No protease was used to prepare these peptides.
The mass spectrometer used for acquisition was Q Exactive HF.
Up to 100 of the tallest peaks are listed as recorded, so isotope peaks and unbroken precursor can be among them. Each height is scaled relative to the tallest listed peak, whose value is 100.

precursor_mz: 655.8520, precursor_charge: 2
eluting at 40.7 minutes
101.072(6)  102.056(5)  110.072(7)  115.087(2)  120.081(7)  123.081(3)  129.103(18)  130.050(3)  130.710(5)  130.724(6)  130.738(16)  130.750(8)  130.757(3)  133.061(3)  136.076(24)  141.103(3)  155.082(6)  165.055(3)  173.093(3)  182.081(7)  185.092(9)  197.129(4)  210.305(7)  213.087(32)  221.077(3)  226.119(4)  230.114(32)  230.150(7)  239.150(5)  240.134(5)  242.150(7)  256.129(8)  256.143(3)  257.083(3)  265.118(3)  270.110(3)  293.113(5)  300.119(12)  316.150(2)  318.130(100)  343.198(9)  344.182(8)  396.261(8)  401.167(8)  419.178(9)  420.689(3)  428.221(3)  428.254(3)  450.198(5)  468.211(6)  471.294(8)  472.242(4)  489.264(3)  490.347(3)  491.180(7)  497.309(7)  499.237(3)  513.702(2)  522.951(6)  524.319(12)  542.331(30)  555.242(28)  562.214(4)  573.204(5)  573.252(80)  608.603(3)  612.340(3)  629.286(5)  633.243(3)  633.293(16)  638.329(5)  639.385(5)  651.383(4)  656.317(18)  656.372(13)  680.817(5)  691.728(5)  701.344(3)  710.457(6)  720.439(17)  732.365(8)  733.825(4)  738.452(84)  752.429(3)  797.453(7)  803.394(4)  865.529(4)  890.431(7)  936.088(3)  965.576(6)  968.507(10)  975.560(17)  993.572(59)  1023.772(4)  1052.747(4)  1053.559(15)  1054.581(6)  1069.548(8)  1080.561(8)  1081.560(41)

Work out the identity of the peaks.
221.077 y2, 318.130 y3, 419.178 y4, 573.252 y6, 968.507 y10, 1069.548 y11, 242.150 b3, 343.198 b4, 471.294 b5, 542.331 b6, 639.385 b7, 738.452 b8, 993.572 b11, 300.119 y3-18, 401.167 y4-18, 555.242 y6-18, 524.319 b6-18, 720.439 b8-18, 975.560 b11-18, 101.072 a2, 710.457 a8, 965.576 a11, 155.082 internal PG, 185.092 internal PD-28, 197.129 internal PV, 213.087 internal PD, 230.150 internal TK, 256.129 internal PGT, 396.261 internal KAPV, 468.211 internal PGTPD

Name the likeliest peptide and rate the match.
{"GALTKAPVPGTPDS": "99%"}

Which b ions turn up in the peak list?
b3, b4, b5, b6, b7, b8 and b11.

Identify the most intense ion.
The peak at m/z 318.130 is y3: the last 3 residues (PDS), charge 1+.

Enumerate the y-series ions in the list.
y2, y3, y4, y6, y10 and y11.